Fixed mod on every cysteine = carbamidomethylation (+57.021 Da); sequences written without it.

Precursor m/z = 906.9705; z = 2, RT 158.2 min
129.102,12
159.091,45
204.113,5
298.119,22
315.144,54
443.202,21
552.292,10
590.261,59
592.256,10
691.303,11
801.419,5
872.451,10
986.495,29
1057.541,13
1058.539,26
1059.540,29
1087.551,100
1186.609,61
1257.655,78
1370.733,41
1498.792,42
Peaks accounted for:
y10: 1087.551
y12: 1257.655
y11: 1186.609
b2: 315.144
immonium W: 159.091
y14: 1498.792
y13: 1370.733
y9: 986.495
b2-NH3: 298.119
b3: 443.202
y8: 872.451
y7: 801.419
Likeliest peptide: WQQLAVTNAEQALNAR
P(correct): 99%
Mods: none; Molecular formula: C78H125N25O25; Monoisotopic mass: 1811.9278 Da; Share of listed intensity explained: 74%; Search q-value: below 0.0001; Source protein: UvrABC system protein C (uvrC, Q88FJ7); Taxon: Pseudomonas putida; Precursor neutral mass: 1811.926 Da

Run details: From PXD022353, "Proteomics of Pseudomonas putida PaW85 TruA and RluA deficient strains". Taxonomy: Pseudomonas putida KT2440. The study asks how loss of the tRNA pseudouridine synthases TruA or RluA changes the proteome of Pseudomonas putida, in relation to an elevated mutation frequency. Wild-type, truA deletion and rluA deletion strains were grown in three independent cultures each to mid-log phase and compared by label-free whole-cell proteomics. Conditions of this sample: strain: PaW85 (KT2440 isogenic); material: whole cells; genotype: wild type; medium: M9 glucose + casamino acids; time: mid-log phase. Enzymatic digestion was performed using trypsin. The data come from LTQ Orbitrap XL.